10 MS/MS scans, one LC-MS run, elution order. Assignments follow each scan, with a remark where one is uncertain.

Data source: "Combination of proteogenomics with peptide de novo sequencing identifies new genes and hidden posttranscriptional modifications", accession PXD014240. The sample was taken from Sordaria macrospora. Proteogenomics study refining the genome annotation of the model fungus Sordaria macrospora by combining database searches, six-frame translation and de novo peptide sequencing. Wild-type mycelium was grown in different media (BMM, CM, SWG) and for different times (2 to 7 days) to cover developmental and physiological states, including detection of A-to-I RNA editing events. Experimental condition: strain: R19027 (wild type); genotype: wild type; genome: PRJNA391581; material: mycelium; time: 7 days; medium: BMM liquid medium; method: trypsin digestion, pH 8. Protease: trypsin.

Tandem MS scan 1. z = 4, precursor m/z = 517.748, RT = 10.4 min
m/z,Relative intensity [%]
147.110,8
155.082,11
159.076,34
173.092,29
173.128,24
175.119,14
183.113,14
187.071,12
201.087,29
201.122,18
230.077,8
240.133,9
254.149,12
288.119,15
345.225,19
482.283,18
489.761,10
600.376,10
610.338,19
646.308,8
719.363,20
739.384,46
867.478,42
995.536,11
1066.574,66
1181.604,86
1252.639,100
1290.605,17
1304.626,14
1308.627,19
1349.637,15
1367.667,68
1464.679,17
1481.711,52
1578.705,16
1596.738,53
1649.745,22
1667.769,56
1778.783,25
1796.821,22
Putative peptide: ISAEADNN[+0.9840]ADAQKEQHGIR
Estimated confidence: 55%
Not ruled out: ISAEADN[+0.9840]NADAQKEQHGIR, probability 40%
Neutral mass: 2066.963 Da
Peaks accounted for (best match): y1 = 175.119, y3 = 345.225, y4 = 482.283, y5 = 610.338, y6 = 739.384, y7 = 867.478, y8 = 995.536, y9 = 1066.574, y10 = 1181.604, y11 = 1252.639, y12 = 1367.667, y13 = 1481.711, y14 = 1596.738, y15 = 1667.769, y16 = 1796.821, b2 = 201.122, y8-NH3++ = 489.761, y13-NH3 = 1464.679, b2-H2O = 183.113, b3-H2O = 254.149, a2 = 173.128, int. SA = 159.076, int. AE-CO = 173.092, int. AD = 187.071, int. AE = 201.087, int. DN = 230.077, int. SAE = 288.119

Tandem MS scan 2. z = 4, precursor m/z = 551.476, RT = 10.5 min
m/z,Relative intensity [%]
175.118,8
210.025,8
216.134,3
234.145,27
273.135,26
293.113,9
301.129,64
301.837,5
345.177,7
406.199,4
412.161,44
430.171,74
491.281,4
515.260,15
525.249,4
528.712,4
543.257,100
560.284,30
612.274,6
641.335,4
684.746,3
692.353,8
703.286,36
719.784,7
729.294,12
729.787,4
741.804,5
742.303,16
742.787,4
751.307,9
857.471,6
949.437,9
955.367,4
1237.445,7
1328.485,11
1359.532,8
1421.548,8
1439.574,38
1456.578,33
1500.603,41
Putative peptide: no peptide assigned
Neutral mass: 2201.875 Da

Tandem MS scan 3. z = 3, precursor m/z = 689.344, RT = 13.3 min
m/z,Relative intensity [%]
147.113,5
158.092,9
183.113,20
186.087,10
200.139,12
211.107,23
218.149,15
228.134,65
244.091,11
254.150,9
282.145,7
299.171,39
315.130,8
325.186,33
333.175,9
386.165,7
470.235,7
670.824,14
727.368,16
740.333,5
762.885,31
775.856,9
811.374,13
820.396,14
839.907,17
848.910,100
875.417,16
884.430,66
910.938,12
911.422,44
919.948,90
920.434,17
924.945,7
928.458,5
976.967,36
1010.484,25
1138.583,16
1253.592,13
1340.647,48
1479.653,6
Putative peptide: LNAAGDAISDKVSEN[-17.0265]KHDAK
Estimated confidence: 70%
Not ruled out: other, probability 30%
Neutral mass: 2065.010 Da
Peaks accounted for: y1 = 147.113, y2 = 218.149, y3 = 333.175, y4 = 470.235, y8 = 911.422, y9 = 1010.484, y10 = 1138.583, y12 = 1340.647, y12++ = 670.824, y13++ = 727.368, y14++ = 762.885, y15++ = 820.396, y16++ = 848.910, y17++ = 884.430, y18++ = 919.948, y19++ = 976.967, b2 = 228.134, b3 = 299.171, b18++ = 924.945, y16-H2O++ = 839.907, y17-H2O++ = 875.417, y18-H2O++ = 910.938, b2-NH3 = 211.107, b3-NH3 = 282.145, a2 = 200.139, int. NA-CO = 158.092, int. NA = 186.087, int. AGD = 244.091, int. AAGD = 315.130

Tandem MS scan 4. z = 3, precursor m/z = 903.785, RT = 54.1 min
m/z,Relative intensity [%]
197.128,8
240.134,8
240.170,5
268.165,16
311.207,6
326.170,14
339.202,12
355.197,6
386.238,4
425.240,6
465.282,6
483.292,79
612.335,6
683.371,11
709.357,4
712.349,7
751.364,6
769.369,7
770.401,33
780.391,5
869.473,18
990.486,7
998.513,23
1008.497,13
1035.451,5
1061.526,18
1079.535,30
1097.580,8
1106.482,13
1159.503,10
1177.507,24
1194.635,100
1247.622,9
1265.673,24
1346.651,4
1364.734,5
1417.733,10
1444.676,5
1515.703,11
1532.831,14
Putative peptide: EVAKEET[+79.9663]PAAAPAVAPVEVSAEPPAAK
Estimated confidence: 85%
Not ruled out: other, probability 15%
Formula: C116H190N29O43P
Monoisotopic mass: 2708.3310 Da
Backbone bonds with an ion: 13 of 26
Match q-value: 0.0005
Neutral mass: 2708.333 Da
Residues whose order the peaks leave open: E1-A10, P12-A13, P24-K27
Peaks accounted for: y4 = 386.238, y5 = 483.292, y6 = 612.335, y7 = 683.371, y8 = 770.401, y9 = 869.473, y10 = 998.513, y11 = 1097.580, y12 = 1194.635, y13 = 1265.673, y14 = 1364.734, y16 = 1532.831, b10 = 1106.482, b11 = 1177.507, b14 = 1444.676, b15 = 1515.703, b7-H3PO4 = 769.369, b10-H3PO4 = 1008.497, b11-H3PO4 = 1079.535, b11-H2O = 1159.503, b13-H3PO4 = 1247.622, b15-H3PO4 = 1417.733, int. PV = 197.128, int. PAA = 240.134, int. PAV = 268.165, int. PVE = 326.170, int. APAV = 339.202, int. PVEV = 425.240

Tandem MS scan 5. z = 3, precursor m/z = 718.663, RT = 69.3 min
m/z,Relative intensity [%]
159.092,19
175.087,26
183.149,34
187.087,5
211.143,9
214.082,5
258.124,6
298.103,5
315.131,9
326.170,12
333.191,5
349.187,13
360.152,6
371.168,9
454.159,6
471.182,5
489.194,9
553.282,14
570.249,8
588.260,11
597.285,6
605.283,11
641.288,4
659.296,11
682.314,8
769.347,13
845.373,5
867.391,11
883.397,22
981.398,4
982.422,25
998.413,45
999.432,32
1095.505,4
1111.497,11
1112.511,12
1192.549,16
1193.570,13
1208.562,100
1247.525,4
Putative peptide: SSGQEVAWTPIDNSEGFW[+15.9949]K
Estimated confidence: 70%
Not ruled out: other, probability 30%
Neutral mass: 2152.967 Da
Peaks accounted for: y2 = 349.187, y4 = 553.282, y5 = 682.314, y6 = 769.347, y7 = 883.397, y8 = 998.413, y9 = 1111.497, y10 = 1208.562, b4 = 360.152, b5 = 489.194, b6 = 588.260, b7 = 659.296, b8 = 845.373, y8-NH3 = 981.398, b3-H2O = 214.082, b5-H2O = 471.182, b6-H2O = 570.249, b7-H2O = 641.288, int. PI-CO = 183.149, int. PI = 211.143, int. AW = 258.124, int. GQE = 315.131, int. PID = 326.170, W immonium = 159.092

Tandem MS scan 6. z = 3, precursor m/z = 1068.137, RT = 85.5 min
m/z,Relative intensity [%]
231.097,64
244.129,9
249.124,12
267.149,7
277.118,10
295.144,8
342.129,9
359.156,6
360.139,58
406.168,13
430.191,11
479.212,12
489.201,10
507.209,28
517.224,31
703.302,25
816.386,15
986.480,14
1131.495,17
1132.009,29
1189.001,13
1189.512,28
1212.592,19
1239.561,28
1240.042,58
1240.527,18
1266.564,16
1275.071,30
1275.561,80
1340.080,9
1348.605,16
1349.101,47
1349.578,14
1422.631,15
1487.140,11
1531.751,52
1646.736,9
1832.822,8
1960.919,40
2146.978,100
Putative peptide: TEEFFATDDGEGAWDYRPEGILWSADD[-18.0106]K
Estimated confidence: 70%
Not ruled out: TEEFFATDDGEGAWDYRPEGILWSAD[-18.0106]DK, probability 20%
Neutral mass: 3201.389 Da
Peaks accounted for (best match): y2 = 244.129, y3 = 359.156, y4 = 430.191, y5 = 517.224, y6 = 703.302, y7 = 816.386, y9 = 986.480, y11 = 1212.592, y13 = 1531.751, y17 = 1960.919, y19 = 2146.978, y20++ = 1131.495, y21++ = 1189.001, y22++ = 1239.561, y23++ = 1275.071, y24++ = 1348.605, b2 = 231.097, b3 = 360.139, b4 = 507.209, b25++ = 1422.631, y23-NH3++ = 1266.564, y24-NH3++ = 1340.080, b3-H2O = 342.129, b4-H2O = 489.201, a4 = 479.212, int. EF-CO = 249.124, int. FF-CO = 267.149, int. EF = 277.118, int. FF = 295.144, y21++ isotope = 1189.512, y24++ isotope = 1349.101

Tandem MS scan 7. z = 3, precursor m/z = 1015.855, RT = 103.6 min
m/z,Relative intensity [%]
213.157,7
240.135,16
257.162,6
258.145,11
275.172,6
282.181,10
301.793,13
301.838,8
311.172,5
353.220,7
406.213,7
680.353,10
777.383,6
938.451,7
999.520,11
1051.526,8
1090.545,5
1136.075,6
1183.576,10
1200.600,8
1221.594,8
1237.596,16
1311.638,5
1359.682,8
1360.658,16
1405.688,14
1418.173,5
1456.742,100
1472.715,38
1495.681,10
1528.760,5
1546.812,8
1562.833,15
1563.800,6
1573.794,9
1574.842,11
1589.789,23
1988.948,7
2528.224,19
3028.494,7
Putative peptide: LVGNNALEFVAAPALAPPTAVVDEELMQK and a potassium ion in place of a proton (+37.956 Da), position not fixed by the fragments
Estimated confidence: 40%
Not ruled out: other, probability 60%
Neutral mass: 3044.543 Da
Peaks accounted for: y2 = 275.172, y3 = 406.213, y6 = 777.383, y9 = 1090.545, y12 = 1359.682, y12++ = 680.353, y13 = 1456.742, b2 = 213.157, b12 = 1237.596, b14 = 1405.688, b16 = 1589.789, y2-H2O = 257.162, y2-NH3 = 258.145, int. AAP = 240.135, int. PAL = 282.181, int. AAPA = 311.172, int. APAL = 353.220

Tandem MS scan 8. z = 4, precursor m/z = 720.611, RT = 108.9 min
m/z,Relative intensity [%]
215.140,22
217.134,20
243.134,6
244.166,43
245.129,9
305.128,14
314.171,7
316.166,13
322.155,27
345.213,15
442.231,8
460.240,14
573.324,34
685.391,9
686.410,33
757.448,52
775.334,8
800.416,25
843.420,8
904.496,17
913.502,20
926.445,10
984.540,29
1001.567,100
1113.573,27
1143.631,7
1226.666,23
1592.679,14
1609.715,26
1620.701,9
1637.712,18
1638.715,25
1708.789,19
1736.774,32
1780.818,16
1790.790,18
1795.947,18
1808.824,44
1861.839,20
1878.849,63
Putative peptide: WYETVYNQPIYSAVAAPFALLDTPK, carrying a sodium ion in place of a proton (+21.982 Da) at an undetermined site
Estimated confidence: 40%
Not ruled out: other, probability 60%
Neutral mass: 2878.415 Da
Peaks accounted for: y2 = 244.166, y3 = 345.213, y4 = 460.240, y5 = 573.324, y6 = 686.410, y7 = 757.448, y8 = 904.496, y9 = 1001.567, y11 = 1143.631, b13 = 1637.712, b14 = 1736.774, b16 = 1878.849, y4-H2O = 442.231, y9-NH3 = 984.540, b13-NH3 = 1620.701, b15-NH3 = 1790.790, b16-NH3 = 1861.839, a2 = 322.155, a14 = 1708.789, int. PF-CO = 217.134, int. PF = 245.129, int. APF = 316.166, b13 isotope = 1638.715

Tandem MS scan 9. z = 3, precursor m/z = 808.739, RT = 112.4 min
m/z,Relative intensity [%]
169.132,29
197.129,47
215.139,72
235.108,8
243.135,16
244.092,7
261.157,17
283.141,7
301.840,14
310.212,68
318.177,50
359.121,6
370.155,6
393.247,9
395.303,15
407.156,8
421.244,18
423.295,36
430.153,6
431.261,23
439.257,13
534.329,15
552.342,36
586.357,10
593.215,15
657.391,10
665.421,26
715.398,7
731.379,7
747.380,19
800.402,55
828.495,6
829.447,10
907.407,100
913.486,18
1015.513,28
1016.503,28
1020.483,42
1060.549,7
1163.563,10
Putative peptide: EIPVLIYAGDADFIC[+57.0215]NW[+15.9949]LGNK
Estimated confidence: 75%
Not ruled out: other, probability 25%
Neutral mass: 2423.195 Da
Peaks accounted for: y2 = 261.157, y3 = 318.177, y4 = 431.261, y6 = 747.380, y7 = 907.407, y8 = 1020.483, b2 = 243.135, b4 = 439.257, b5 = 552.342, b6 = 665.421, b7 = 828.495, b4-H2O = 421.244, b5-H2O = 534.329, a2 = 215.139, int. PV = 197.129, int. YA = 235.108, int. AGD = 244.092, int. IPV = 310.212, int. GDAD = 359.121, int. YAGD = 407.156, int. IPVL = 423.295, int. PVLIY = 586.357

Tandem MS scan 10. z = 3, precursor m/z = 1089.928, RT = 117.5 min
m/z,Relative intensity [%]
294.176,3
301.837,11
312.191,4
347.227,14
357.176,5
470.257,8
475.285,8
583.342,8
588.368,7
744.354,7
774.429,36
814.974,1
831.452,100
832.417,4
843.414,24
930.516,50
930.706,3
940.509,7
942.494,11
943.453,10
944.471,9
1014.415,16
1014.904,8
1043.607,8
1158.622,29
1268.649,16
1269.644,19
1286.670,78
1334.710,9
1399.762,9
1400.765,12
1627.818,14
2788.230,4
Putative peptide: KDNTN[+0.9840]GLVVSGTVPLTSALLQDIVGGELQSLK
Estimated confidence: 70%
Not ruled out: KDN[+0.9840]TNGLVVSGTVPLTSALLQDIVGGELQSLK, probability 15%; other, probability 15%
Neutral mass: 3266.762 Da
Peaks accounted for (best match): y3 = 347.227, y4 = 475.285, y5 = 588.368, y7 = 774.429, y8 = 831.452, y9 = 930.516, y10 = 1043.607, y11 = 1158.622, y13 = 1399.762, b7 = 744.354, b8 = 843.414, b9 = 942.494, b13 = 1286.670, b13-H2O = 1268.649, b13-NH3 = 1269.644, int. PLT = 312.191, int. LQD = 357.176, int. LLQD = 470.257, int. PLTSAL = 583.342, y13 isotope = 1400.765